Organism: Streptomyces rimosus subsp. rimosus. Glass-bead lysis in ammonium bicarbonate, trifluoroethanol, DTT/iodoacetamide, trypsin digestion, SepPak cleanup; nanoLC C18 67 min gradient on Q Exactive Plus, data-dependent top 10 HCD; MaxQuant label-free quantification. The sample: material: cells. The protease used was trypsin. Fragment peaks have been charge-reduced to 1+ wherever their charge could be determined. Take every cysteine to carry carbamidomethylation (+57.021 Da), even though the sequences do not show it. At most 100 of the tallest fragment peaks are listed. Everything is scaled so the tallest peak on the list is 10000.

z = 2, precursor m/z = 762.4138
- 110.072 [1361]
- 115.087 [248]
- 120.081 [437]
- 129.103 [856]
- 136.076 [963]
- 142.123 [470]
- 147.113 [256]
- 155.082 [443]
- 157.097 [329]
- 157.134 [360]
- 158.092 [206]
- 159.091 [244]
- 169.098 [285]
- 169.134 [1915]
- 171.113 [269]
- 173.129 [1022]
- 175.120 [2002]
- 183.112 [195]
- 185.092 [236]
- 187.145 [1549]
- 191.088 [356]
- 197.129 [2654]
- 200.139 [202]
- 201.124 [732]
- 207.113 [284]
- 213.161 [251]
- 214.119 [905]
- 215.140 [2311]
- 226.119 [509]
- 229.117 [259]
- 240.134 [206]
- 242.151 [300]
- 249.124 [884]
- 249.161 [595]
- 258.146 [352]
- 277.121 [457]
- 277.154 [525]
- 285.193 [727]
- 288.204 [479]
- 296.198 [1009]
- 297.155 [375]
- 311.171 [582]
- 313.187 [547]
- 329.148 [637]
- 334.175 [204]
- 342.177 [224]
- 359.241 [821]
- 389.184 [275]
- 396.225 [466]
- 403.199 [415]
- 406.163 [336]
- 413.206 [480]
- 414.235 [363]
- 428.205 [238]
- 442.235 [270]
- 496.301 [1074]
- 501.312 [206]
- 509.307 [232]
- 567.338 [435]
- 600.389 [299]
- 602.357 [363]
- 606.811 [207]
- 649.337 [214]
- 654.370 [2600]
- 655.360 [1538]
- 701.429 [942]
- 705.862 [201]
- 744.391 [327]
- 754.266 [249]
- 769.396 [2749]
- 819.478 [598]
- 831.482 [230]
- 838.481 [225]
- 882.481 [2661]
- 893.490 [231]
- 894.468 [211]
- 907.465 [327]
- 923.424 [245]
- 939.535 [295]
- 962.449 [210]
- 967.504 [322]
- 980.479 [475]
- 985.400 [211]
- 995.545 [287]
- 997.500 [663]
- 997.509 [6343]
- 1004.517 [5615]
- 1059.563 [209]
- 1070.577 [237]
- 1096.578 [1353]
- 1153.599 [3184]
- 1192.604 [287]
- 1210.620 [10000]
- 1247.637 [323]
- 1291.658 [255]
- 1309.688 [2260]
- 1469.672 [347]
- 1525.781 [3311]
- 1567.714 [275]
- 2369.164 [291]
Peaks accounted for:
175.12: y1
288.20: y2
359.24: y3
496.30: y4
567.34: y5
654.37: y6
769.40: y7
882.48: y8
997.51: y9
1096.58: y10
1153.60: y11
1210.62: y12
1309.69: y13
215.14: b2
158.09: y1-NH3
980.48: y9-NH3
1192.60: y12-H2O
197.13: b2-H2O
296.20: b3-H2O
509.31: b6-H2O
187.15: a2
129.10: int. VG-CO
157.10: int. VG
173.13: int. TV-CO
183.11: int. TV-H2O
201.12: int. TV
214.12: int. VGG
229.12: int. DL
240.13: int. TVG-H2O
258.15: int. TVG
313.19: int. VGGV
329.15: int. GGVD
110.07: imm(H)
First choice: LTVGGVDLDSAHALR, 0.99
PTMs: none | Share of listed intensity explained: 60% | Protein match: CDP-glycerol:poly(Glycerophosphate) glycerophosphotransferase (tagF1, A0ABY3Z5T2) | Observed mass: 1522.813 Da